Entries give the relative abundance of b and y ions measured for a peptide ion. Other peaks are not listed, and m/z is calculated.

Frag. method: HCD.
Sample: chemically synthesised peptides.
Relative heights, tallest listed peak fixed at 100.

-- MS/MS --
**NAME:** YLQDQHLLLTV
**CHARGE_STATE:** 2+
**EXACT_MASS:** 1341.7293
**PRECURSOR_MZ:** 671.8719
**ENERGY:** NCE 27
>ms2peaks
• m=110.071;h=1 = Imm-H
• m=118.086;h=11 = y1
• m=219.134;h=100 = y2
• m=277.155;h=34 = b2
• m=332.218;h=10 = y3
• m=393.182;h=4 = b6++
• m=405.213;h=8 = b3
• m=412.255;h=7 = y7++
• m=445.302;h=1 = y4
• m=449.725;h=18 = b7++
• m=506.267;h=19 = b8++
• m=520.240;h=4 = b4
• m=533.798;h=3 = y9++
• m=562.809;h=7 = b9++
• m=590.340;h=1 = y10++
• m=613.332;h=12 = b10++
• m=648.299;h=2 = b5
• m=695.445;h=4 = y6
• m=785.358;h=17 = b6
• m=823.504;h=3 = y7
• m=898.442;h=40 = b7
• m=938.531;h=11 = y8
• m=1011.526;h=83 = b8
• m=1066.589;h=22 = y9
• m=1124.610;h=60 = b9
• m=1179.673;h=5 = y10
• m=1225.658;h=4 = b10

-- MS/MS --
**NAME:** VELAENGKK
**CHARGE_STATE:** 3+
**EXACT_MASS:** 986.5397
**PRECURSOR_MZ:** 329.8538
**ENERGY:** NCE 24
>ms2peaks
• m=147.113;h=4 = y1
• m=229.118;h=4 = b2
• m=275.208;h=2 = y2
• m=323.680;h=4 = y6++
• m=380.222;h=4 = y7++
• m=444.743;h=100 = y8++
• m=646.352;h=3 = y6
• m=759.436;h=2 = y7

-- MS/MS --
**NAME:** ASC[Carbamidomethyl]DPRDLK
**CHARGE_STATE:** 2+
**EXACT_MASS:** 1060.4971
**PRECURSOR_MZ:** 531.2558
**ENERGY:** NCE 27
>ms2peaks
• m=147.113;h=20 = y1
• m=159.076;h=12 = b2
• m=260.197;h=100 = y2
• m=314.692;h=4 = y5++
• m=319.107;h=3 = b3
• m=372.206;h=1 = y6++
• m=375.224;h=1 = y3
• m=401.661;h=1 = b7++
• m=434.134;h=30 = b4
• m=452.221;h=33 = y7++
• m=458.203;h=1 = b8++
• m=495.737;h=38 = y8++
• m=628.378;h=77 = y5
• m=687.288;h=1 = b6
• m=743.405;h=8 = y6
• m=802.315;h=85 = b7
• m=903.435;h=11 = y7
• m=915.399;h=13 = b8
• m=990.467;h=1 = y8

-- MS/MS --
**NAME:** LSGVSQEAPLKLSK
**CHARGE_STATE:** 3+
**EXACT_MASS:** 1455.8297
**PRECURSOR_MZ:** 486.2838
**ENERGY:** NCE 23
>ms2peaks
• m=147.113;h=2 = y1
• m=201.123;h=28 = b2
• m=234.145;h=2 = y2
• m=258.145;h=2 = b3
• m=343.234;h=4 = y6++
• m=347.229;h=1 = y3
• m=357.213;h=5 = b4
• m=378.753;h=5 = y7++
• m=443.274;h=1 = y8++
• m=444.245;h=1 = b5
• m=475.324;h=1 = y4
• m=507.303;h=3 = y9++
• m=550.819;h=34 = y10++
• m=572.304;h=2 = b6
• m=600.353;h=6 = y11++
• m=628.864;h=100 = y12++
• m=672.380;h=85 = y13++
• m=685.461;h=8 = y6
• m=701.346;h=2 = b7
• m=756.498;h=2 = y7
• m=885.540;h=2 = y8
• m=1110.615;h=1 = b11

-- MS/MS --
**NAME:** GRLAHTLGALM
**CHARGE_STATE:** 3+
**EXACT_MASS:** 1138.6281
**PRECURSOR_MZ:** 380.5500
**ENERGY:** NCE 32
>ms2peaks
• m=150.058;h=75 = y1
• m=268.159;h=34 = b5++
• m=318.682;h=61 = b6++
• m=375.224;h=11 = b7++
• m=398.251;h=11 = b4
• m=403.735;h=100 = b8++
• m=439.254;h=11 = b9++
• m=535.310;h=35 = b5
• m=636.358;h=14 = b6
• m=806.463;h=7 = b8
• m=877.500;h=10 = b9

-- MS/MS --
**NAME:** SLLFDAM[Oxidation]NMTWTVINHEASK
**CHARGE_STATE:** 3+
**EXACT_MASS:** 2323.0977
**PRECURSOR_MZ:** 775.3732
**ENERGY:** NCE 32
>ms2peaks
• m=147.113;h=25 = y1
• m=201.123;h=100 = b2
• m=234.145;h=7 = y2
• m=305.182;h=7 = y3
• m=314.207;h=31 = b3
• m=434.225;h=11 = y4
• m=571.283;h=20 = y5
• m=685.326;h=27 = y6
• m=798.410;h=30 = y7
• m=839.390;h=7 = y14++
• m=897.479;h=21 = y8
• m=932.422;h=15 = y16++
• m=998.527;h=34 = y9
• m=1005.956;h=18 = y17++
• m=1184.606;h=32 = y10
• m=1285.654;h=28 = y11
• m=1416.694;h=9 = y12

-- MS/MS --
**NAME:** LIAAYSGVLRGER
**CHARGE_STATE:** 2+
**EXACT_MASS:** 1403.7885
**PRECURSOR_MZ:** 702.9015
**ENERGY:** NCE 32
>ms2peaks
• m=175.119;h=100 = y1
• m=227.175;h=70 = b2
• m=298.213;h=59 = b3
• m=361.183;h=20 = y3
• m=369.250;h=34 = b4
• m=518.780;h=21 = y9++
• m=554.299;h=18 = y10++
• m=589.817;h=73 = y11++
• m=646.359;h=28 = y12++
• m=786.458;h=13 = y7
• m=873.490;h=20 = y8
• m=1036.553;h=18 = y9
• m=1044.620;h=10 = b10
• m=1107.591;h=15 = y10
• m=1178.628;h=37 = y11
• m=1230.684;h=54 = b12

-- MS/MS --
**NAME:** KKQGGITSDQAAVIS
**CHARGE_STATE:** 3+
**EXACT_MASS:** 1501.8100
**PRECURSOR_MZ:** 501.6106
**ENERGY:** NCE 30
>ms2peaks
• m=106.050;h=18 = y1
• m=129.102;h=12 = b2++
• m=219.134;h=18 = y2
• m=257.197;h=1 = b2
• m=318.202;h=1 = y3
• m=385.256;h=1 = b3
• m=442.277;h=1 = b4
• m=458.248;h=2 = b9++
• m=499.299;h=1 = b5
• m=522.278;h=12 = b10++
• m=557.796;h=35 = b11++
• m=593.315;h=100 = b12++
• m=612.383;h=4 = b6
• m=642.849;h=81 = b13++
• m=699.391;h=7 = b14++
• m=713.430;h=2 = b7
• m=800.462;h=1 = b8
• m=915.489;h=1 = b9
• m=1043.548;h=1 = b10
• m=1114.585;h=1 = b11
• m=1185.622;h=2 = b12
• m=1284.691;h=1 = b13

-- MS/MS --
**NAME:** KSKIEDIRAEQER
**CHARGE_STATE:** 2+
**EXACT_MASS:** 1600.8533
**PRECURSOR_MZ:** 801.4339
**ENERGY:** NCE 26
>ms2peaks
• m=175.119;h=45 = y1
• m=432.220;h=20 = y3
• m=451.246;h=39 = y7++
• m=508.760;h=20 = y8++
• m=586.356;h=9 = b5
• m=629.823;h=12 = y10++
• m=632.300;h=10 = y5
• m=693.870;h=8 = y11++
• m=701.383;h=100 = b6
• m=737.386;h=33 = y12++
• m=901.485;h=83 = y7
• m=1016.512;h=12 = y8
• m=1170.648;h=17 = b10
• m=1427.749;h=33 = b12

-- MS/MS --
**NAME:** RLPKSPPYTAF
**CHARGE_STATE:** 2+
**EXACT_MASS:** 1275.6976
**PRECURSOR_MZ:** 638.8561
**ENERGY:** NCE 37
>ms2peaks
• m=166.086;h=100 = y1
• m=237.123;h=49 = y2
• m=270.192;h=50 = b2
• m=338.171;h=6 = y3
• m=340.216;h=54 = b6++
• m=367.245;h=7 = b3
• m=388.742;h=12 = b7++
• m=470.274;h=21 = b8++
• m=495.340;h=61 = b4
• m=520.798;h=31 = b9++
• m=556.317;h=28 = b10++
• m=582.372;h=41 = b5
• m=598.287;h=9 = y5
• m=679.425;h=17 = b6
• m=695.340;h=50 = y6
• m=776.478;h=6 = b7
• m=939.541;h=29 = b8
• m=1040.589;h=10 = b9
• m=1111.626;h=7 = b10

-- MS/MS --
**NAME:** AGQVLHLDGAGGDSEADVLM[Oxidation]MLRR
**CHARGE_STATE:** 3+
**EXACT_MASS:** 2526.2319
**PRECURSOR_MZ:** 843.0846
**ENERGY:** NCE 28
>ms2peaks
• m=175.119;h=32 = y1
• m=257.124;h=50 = b3
• m=356.193;h=45 = b4
• m=467.770;h=21 = y7++
• m=469.277;h=29 = b5
• m=606.336;h=29 = b6
• m=668.839;h=30 = y11++
• m=719.420;h=24 = b7
• m=847.403;h=49 = y16++
• m=904.917;h=90 = y17++
• m=961.459;h=99 = y18++
• m=1029.988;h=100 = y19++
• m=1086.530;h=41 = y20++

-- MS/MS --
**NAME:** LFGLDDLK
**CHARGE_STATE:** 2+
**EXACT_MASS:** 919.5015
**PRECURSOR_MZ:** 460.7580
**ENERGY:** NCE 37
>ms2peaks
• m=147.113;h=68 = y1
• m=260.197;h=85 = y2
• m=261.160;h=22 = b2
• m=318.181;h=15 = b3
• m=375.224;h=36 = y3
• m=490.251;h=24 = y4
• m=660.356;h=100 = y6
• m=807.425;h=35 = y7

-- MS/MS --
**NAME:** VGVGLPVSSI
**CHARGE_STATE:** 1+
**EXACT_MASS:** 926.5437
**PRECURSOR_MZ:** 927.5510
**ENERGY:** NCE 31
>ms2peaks
• m=132.102;h=2 = y1
• m=157.097;h=1 = b2
• m=219.134;h=2 = y2
• m=256.166;h=2 = b3
• m=306.166;h=12 = y3
• m=313.187;h=8 = b4
• m=405.234;h=2 = y4
• m=426.271;h=10 = b5
• m=502.287;h=100 = y5
• m=523.324;h=6 = b6
• m=615.371;h=4 = y6
• m=622.392;h=5 = b7
• m=672.393;h=1 = y7
• m=709.424;h=1 = b8
• m=771.461;h=1 = y8
• m=796.456;h=1 = b9
• m=828.483;h=1 = y9

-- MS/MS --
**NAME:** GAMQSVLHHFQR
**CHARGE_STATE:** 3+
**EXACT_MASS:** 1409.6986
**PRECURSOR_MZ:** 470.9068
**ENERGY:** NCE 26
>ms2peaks
• m=129.066;h=10 = b2
• m=175.119;h=5 = y1
• m=260.106;h=20 = b3
• m=294.156;h=6 = y4++
• m=303.178;h=2 = y2
• m=362.686;h=11 = y5++
• m=388.165;h=2 = b4
• m=419.228;h=14 = y6++
• m=450.246;h=6 = y3
• m=468.762;h=9 = y7++
• m=512.278;h=100 = y8++
• m=576.307;h=63 = y9++
• m=587.305;h=15 = y4
• m=641.827;h=82 = y10++
• m=724.364;h=13 = y5
• m=837.448;h=6 = y6
• m=1023.548;h=4 = y8